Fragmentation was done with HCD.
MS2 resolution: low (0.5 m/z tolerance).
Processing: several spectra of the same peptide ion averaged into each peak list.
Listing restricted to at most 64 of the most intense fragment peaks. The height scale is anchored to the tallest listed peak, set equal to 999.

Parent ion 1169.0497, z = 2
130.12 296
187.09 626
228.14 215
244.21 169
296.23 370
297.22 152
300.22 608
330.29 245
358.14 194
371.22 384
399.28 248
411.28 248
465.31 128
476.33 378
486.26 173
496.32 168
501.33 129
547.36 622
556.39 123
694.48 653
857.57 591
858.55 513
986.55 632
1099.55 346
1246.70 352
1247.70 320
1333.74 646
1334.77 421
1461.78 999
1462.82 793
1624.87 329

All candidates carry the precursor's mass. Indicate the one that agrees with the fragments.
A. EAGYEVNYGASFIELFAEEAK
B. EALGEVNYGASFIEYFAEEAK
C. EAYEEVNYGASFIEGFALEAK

B: EALGEVNYGASFIEYFAEEAK.

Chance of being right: 99%
What each peak is:
1461.78 → y13
1462.82 → y13 isotope
694.48 → y6
1333.74 → y11
986.55 → y8
547.36 → y5
857.57 → y7
1334.77 → y11 isotope
371.22 → b4
476.33 → y4
296.23 → b3-H2O
1246.70 → y10
1099.55 → y9
1624.87 → y14
1247.70 → y10 isotope
130.12 → y1-NH3
330.29 → y3-NH3